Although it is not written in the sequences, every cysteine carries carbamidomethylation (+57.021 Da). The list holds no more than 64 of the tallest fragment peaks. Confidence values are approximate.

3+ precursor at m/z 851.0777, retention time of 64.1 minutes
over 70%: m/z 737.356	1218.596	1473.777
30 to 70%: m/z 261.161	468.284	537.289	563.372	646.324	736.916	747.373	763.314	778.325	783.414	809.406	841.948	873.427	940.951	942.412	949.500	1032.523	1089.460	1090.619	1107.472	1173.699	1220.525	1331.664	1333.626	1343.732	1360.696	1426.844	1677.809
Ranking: {"SIGPLLSSSDNFLLDTQNDNSEGK": "90%"}
Calculated mass: 2550.2086 Da
Error: +1.1 ppm
Share of listed intensity explained: 32%
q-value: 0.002
Protein: Adhesion G protein-coupled receptor L4 (Adgrl4, Q923X1)
Protein positions: 353-376
Order not fixed by the main ion series: S1-L5, L6-S7, S8-F12, D15-Q17, N18-K24
Peak annotations:
b5 468.284
y7 763.314
y17^2 942.412
y10-H2O 1089.460
y10 1107.472
b12 1218.596
y11 1220.525
b13 1331.664
y12 1333.626

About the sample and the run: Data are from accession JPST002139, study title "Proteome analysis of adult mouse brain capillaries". The sample is from Mus musculus. The study sets up a method to isolate brain capillaries from a single mouse brain for proteomic analysis of the blood-brain barrier. This deposit holds the adult mouse data: brain capillary fractions and whole brain lysates, later compared with neonatal capillary fractions. Experimental condition: time: adult. The proteins were cleaved with trypsin. Instrument for these spectra: TripleTOF 5600.